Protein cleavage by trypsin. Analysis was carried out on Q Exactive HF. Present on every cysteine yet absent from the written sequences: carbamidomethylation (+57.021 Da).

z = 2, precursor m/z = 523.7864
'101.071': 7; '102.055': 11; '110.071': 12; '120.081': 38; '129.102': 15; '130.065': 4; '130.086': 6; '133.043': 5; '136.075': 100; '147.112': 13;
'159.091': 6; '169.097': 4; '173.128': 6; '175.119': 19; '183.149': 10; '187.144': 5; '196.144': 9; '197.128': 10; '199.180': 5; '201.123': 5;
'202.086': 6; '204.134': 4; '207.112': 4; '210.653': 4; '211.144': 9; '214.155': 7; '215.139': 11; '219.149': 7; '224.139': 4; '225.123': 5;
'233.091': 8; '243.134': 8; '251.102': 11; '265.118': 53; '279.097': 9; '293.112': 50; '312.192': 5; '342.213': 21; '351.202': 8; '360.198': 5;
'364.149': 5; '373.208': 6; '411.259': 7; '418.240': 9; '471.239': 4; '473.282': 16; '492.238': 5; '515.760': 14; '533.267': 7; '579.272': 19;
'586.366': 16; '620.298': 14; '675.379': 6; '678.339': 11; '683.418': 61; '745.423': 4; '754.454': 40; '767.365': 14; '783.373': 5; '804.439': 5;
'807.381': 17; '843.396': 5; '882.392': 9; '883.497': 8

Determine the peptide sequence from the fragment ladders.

Precursor neutral mass is 1045.558 Da (m/z 523.7864, charge state 2+).

Beginning at water plus a proton (19.018), read the y ions from the C-terminus:
y1 175.119: +156.101 = R
y3 360.198: +185.079 = a gap, perhaps A + N, or G + Q
y4 473.282: +113.084 = L/I
y5 586.366: +113.084 = L/I
y6 683.418: +97.052 = P
y7 754.454: +71.036 = A
y8 883.497: +129.043 = E
From the last y ion to the whole peptide (MH+): 163.07 = Y

The b ladder begins at 1.007 (a proton) and is read from the N-terminus:
b2 293.112: +292.105 = a gap, perhaps E + Y
b3 364.149: +71.037 = A

Putting the steps together: YEAPLL{185.079}R. This is not a full sequence. Leu and Ile weigh the same, so both are written L.

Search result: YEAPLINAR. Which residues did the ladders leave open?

Gap 185.079 -> NA (185.080)
Total: 1045.556 Da calculated, 1045.558 Da from the precursor.

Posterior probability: 99%
Identified fragments:
  102.055 immonium E
  136.075 immonium Y
  169.097 int. AP
  175.119 y1
  183.149 int. PL-CO
  211.144 int. PL
  265.118 a2
  293.112 b2
  342.213 y6(2+)
  360.198 y3
  364.149 b3
  473.282 y4
  586.366 y5
  683.418 y6
  754.454 y7
  883.497 y8